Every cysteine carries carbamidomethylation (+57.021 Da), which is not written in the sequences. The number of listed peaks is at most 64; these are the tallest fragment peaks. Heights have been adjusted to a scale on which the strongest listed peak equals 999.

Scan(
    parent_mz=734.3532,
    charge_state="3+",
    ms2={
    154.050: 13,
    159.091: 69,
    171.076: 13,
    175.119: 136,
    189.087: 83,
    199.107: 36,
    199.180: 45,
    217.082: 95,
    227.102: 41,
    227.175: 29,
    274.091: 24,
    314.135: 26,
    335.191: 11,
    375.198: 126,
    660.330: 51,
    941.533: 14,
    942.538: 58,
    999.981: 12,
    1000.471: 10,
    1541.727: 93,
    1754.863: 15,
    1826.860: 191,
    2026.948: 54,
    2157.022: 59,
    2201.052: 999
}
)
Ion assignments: no assignments
Peptide: no confident match

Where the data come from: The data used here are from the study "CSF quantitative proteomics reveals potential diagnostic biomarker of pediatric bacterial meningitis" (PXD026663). The origin of the sample is Homo sapiens. The sample: material: cerebrospinal fluid. Protease for the digest: trypsin. The spectra were recorded on Q Exactive. Fragment m/z values are singly charged equivalents where a charge could be assigned, and as recorded otherwise.